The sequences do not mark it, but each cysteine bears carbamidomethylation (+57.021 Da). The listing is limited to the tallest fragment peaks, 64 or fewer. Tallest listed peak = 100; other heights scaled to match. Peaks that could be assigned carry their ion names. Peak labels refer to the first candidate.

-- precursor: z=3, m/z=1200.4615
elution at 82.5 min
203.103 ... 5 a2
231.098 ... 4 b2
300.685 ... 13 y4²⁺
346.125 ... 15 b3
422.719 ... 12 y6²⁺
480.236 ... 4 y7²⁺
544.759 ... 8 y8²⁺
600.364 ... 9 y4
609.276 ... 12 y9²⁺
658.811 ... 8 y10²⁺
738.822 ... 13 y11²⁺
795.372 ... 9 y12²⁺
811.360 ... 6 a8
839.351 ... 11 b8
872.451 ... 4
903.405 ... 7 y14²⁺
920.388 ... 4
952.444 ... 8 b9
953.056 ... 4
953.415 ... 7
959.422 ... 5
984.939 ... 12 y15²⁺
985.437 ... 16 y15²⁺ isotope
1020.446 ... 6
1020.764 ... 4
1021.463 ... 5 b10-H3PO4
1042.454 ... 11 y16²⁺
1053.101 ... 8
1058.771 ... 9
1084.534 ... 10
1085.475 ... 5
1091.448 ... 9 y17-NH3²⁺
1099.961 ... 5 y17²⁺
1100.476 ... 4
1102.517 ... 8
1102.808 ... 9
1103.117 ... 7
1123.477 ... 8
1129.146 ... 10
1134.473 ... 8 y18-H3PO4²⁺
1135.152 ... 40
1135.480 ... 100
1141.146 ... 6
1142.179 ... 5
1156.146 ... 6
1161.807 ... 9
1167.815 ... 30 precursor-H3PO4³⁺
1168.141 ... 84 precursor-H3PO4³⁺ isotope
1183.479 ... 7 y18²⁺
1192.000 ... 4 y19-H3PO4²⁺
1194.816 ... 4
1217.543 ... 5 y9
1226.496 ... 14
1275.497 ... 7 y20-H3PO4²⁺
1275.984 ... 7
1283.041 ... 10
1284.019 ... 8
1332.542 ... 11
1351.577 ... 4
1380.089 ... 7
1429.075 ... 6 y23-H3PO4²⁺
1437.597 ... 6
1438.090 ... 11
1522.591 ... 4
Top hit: TEDLADGHLS(+79.97)DS(+79.97)DDYSELCVEEDEDQR(+6.02)ER(+6.02) 0.99
Mass error: -0.4 ppm
Matched intensity: 49%
Cleavages seen: 17 of 28
Protein match: Zinc finger protein 839 (ZNF839, A8K0R7)
Neutral mass: 3598.363 Da

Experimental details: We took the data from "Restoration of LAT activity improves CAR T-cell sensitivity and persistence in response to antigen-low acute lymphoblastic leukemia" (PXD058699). The sample material stems from Homo sapiens. The sample: strain: Jurkat (CD22BBz CAR clone) co-incubated with NALM6; material: cells; time: 15 min co-incubation; extract: phosphopeptides (TiO2 and Fe-NTA enrichment); fraction: high pH fraction 5. Cleaved with trypsin. The spectra come from Q Exactive HF-X, and fragmentation was by HCD.